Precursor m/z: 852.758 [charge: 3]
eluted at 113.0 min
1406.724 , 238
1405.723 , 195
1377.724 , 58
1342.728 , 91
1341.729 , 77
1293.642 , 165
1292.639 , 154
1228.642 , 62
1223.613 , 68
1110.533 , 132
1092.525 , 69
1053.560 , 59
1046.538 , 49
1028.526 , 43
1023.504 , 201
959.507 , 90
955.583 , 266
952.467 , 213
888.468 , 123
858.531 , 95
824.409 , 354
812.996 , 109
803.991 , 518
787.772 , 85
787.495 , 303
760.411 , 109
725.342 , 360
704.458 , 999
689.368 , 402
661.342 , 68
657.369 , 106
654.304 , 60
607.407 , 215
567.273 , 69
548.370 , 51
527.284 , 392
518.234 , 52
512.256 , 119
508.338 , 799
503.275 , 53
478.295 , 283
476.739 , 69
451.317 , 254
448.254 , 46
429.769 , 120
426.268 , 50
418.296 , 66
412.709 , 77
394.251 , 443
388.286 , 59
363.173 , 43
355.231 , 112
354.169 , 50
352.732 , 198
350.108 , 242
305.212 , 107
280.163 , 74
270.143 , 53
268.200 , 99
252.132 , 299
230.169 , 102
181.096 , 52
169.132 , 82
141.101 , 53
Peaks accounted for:
| m/z | ion |
|---|---|
| 305.212 | cleaved tag |
| 350.108 | internal PAT(+79.97) |
| 352.732 | y4²⁺ |
| 394.251 | y5-H3PO4²⁺ |
| 429.769 | y6-H3PO4²⁺ |
| 451.317 | y1 |
| 478.295 | y7-H3PO4²⁺ |
| 503.275 | b2-CH4SO |
| 508.338 | y2 |
| 527.284 | y7²⁺ |
| 567.273 | b2 |
| 607.407 | y3 |
| 654.304 | b3 |
| 661.342 | b4-CH4SO |
| 704.458 | y4 |
| 725.342 | b4 |
| 760.411 | b5-CH4SO |
| 787.495 | y5-H3PO4 |
| 824.409 | b5 |
| 858.531 | y6-H3PO4 |
| 888.468 | b6-CH4SO |
| 952.467 | b6 |
| 955.583 | y7-H3PO4 |
| 959.507 | b7-CH4SO |
| 1023.504 | b7 |
| 1046.538 | b8-CH4SO |
| 1053.560 | y7 |
| 1092.525 | b8-H2O |
| 1110.533 | b8 |
| 1223.613 | b9 |
| 1292.639 | b10-H3PO4 |
| 1293.642 | b10-H3PO4 isotope |
| 1405.723 | b11-H3PO4 |
| 1406.724 | b11-H3PO4 isotope |
Best match: (+304.21)-M(+15.99)DSAVQASLS(+79.97)LPAT(+79.97)PVGK(+304.21), secure, 98%
PTMs: a TMTpro tag on the N-terminus, oxidation on M1, phosphorylation on S10, phosphorylation on T14 and a TMTpro tag on K18
Calculated monoisotopic mass: 2555.2605 Da
Matched intensity: 70%
Backbone bonds with an ion: 13 of 17
Residues whose order the peaks leave open: M1-D2, S10-L11, P12-T14

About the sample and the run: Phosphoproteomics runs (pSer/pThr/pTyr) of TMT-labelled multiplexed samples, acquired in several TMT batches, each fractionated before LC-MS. The sample: fraction: 6. Cleaved with trypsin. Fragmentation was carried out by HCD.